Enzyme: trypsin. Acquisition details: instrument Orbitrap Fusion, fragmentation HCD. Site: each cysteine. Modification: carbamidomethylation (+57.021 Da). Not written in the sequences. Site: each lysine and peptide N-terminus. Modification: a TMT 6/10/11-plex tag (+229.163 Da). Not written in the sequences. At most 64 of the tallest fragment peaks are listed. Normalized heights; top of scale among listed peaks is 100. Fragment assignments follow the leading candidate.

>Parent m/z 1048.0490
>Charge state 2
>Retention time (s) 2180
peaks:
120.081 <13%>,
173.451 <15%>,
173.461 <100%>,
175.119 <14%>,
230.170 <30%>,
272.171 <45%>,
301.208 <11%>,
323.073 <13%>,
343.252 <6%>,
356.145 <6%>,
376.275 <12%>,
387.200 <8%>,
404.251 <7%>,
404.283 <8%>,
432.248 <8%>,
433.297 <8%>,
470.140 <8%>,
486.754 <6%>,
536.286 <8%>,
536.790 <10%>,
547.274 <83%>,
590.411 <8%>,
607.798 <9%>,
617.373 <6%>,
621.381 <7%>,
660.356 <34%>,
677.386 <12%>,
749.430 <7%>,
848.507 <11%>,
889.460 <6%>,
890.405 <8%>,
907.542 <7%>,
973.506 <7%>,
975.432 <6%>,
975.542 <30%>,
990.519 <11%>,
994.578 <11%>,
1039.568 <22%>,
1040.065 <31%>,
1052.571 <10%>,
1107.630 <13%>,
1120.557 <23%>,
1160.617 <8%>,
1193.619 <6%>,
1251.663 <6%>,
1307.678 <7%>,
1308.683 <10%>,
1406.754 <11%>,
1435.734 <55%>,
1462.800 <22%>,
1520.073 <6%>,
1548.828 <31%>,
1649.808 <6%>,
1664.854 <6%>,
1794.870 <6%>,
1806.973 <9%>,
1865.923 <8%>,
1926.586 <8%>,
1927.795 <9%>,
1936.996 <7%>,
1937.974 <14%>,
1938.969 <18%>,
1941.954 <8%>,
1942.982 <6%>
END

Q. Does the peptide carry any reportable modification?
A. No reportable modification.

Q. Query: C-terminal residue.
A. Arginine (R)

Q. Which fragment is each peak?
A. {"y1": 175.12, "y8": 975.54, "y10": 1251.66, "y13": 1548.83, "y15": 1794.87, "b1": 301.21, "b2": 432.25, "b3": 547.27, "b4": 660.36, "b8": 1120.56, "b11": 1435.73, "b7-18": 973.51, "a2": 404.25, "imm. F": 120.08, "tag ion": 230.17}

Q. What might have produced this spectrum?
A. AMDLPSFEPAFLVLCR - near certain

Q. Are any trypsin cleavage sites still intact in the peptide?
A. No.

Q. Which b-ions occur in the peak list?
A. b1, b2, b3, b4, b8 and b11.

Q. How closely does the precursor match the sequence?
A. theoretical_mz=1048.0495; error=-0.5 ppm.

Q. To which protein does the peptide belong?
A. Mitogen-activated protein kinase kinase kinase 4 (MAP3K4, Q9Y6R4), residues 606 to 621.